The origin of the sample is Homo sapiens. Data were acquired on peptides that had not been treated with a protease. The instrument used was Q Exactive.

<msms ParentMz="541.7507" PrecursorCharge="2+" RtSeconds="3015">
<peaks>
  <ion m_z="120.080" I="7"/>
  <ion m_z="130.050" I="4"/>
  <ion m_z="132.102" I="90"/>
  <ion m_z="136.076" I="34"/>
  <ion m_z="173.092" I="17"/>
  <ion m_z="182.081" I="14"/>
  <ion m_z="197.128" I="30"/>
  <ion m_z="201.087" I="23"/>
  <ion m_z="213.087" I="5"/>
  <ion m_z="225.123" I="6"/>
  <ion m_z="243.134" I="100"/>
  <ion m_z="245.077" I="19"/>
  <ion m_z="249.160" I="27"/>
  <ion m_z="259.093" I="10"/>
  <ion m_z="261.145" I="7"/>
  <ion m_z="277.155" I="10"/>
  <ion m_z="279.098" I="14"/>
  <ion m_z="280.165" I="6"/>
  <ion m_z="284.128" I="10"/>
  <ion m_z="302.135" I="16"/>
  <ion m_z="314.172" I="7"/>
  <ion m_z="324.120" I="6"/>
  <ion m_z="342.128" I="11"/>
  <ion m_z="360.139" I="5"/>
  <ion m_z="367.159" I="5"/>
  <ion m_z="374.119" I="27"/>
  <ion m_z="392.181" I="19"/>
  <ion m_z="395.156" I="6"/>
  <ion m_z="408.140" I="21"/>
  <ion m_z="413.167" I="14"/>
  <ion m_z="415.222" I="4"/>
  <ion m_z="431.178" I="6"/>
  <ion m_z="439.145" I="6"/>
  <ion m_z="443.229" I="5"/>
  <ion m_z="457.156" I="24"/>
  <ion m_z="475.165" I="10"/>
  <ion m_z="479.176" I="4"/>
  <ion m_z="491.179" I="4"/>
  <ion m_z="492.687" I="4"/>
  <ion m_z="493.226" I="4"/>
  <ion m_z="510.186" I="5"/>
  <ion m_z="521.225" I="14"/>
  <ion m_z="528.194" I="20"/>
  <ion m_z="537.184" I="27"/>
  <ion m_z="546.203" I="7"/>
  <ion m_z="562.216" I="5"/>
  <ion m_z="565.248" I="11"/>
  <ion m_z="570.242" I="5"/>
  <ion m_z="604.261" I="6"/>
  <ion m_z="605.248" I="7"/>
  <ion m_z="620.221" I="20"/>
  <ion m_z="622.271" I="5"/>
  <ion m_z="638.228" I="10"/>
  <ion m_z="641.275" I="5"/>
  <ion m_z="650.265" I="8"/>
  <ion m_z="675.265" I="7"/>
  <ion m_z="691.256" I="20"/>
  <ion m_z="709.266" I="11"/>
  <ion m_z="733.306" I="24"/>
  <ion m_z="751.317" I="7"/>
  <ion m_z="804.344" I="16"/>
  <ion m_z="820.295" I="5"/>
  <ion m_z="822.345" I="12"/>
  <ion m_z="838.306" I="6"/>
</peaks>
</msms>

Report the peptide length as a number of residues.
It has 9 residues.

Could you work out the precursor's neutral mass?
A neutral mass of 1081.487 Da follows from (m/z − 1.00728) × 2.

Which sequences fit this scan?
IYDEETAEL
Chance of being right: 0.99

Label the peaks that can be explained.
mz,ion
132.102,y1
261.145,y2
277.155,b2
392.181,b3
521.225,b4
650.265,b5
751.317,b6
822.345,b7
243.134,y2-H2O
314.172,y3-H2O
415.222,y4-H2O
733.306,b6-H2O
804.344,b7-H2O
249.160,a2
493.226,a4
622.271,a5
173.092,internal TA
201.087,internal AE
245.077,internal DE
259.093,internal EE
279.098,internal YD
302.135,internal ETA
342.128,internal EET-H2O
360.139,internal EET
374.119,internal DEE
408.140,internal YDE
431.178,internal EETA
475.165,internal DEET
537.184,internal YDEE
136.076,Y immonium